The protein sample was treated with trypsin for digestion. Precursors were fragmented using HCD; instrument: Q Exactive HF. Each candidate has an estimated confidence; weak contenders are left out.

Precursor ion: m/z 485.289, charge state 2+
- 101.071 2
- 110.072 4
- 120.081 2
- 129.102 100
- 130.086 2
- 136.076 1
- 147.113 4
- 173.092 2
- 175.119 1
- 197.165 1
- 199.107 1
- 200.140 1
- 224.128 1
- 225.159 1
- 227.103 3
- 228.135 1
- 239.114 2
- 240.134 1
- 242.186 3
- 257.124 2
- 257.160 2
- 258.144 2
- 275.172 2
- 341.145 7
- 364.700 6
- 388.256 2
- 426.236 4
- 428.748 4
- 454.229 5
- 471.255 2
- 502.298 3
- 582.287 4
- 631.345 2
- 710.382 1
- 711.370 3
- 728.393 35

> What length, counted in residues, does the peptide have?
The peptide has 8 residues.

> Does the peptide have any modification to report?
No reportable modification.

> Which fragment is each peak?
ion	m/z
y(1) +K	147.113
y(2) +Q	275.172
y(3) +L	388.256
y(4) +N	502.298
y(5) +E	631.345
y(6) +P	728.393
y(6)^2	364.700
y(7)^2 +K	428.748
b(2) +IK	242.186
y(1)-18	129.102
y(1)-17	130.086
y(2)-18	257.160
y(2)-17	258.144
y(6)-18	710.382
y(6)-17	711.370
b(2)-17	225.159
int. PEN	341.145
int. PENL	454.229
int. PENLQ	582.287
immonium Q	101.071

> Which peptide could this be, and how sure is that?
IKPENLQK [0.99]

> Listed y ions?
y1, y2, y3, y4, y5, y6 and y7.

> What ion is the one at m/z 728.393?
The ion y(6) accounts for m/z 728.393: the last 6 residues (PENLQK), charge 1+.